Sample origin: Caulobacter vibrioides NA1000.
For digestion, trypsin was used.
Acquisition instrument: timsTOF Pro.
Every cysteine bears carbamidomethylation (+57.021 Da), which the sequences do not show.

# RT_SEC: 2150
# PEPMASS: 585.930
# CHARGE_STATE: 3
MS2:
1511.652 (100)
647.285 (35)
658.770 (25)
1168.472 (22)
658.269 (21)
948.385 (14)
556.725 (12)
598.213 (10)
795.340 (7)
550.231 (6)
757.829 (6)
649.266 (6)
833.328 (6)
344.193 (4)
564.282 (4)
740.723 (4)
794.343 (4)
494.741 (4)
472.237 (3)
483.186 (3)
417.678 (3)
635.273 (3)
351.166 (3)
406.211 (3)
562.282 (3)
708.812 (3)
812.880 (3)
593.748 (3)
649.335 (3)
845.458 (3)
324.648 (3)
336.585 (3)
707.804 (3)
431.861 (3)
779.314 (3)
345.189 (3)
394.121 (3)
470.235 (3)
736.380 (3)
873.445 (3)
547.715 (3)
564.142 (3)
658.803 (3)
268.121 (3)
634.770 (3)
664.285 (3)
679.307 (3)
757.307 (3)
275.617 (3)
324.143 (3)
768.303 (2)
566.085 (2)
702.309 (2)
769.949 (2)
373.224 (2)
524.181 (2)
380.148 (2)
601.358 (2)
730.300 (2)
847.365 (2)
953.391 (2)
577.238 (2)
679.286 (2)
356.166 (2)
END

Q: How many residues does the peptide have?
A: Number of residues: 16.

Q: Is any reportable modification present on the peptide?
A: No modification to report.

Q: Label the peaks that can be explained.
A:
550.23 → y5
275.62 → y5++
647.29 → y6 +P
324.14 → y6++
948.39 → y9 +DDA
1168.47 → y11 +GY
658.27 → y12++ +F
707.80 → y13++ +V
1511.65 → y14 +P
812.88 → y15++ +L
649.27 → y12-H2O++
394.12 → int. YDD
483.19 → int. FGYD
564.28 → int. PVFGY
679.31 → int. PVFGYD
658.77 → y12++ iso1

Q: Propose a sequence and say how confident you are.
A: MLPVFGYDDAPHGHAE
Chance of being right: 0.99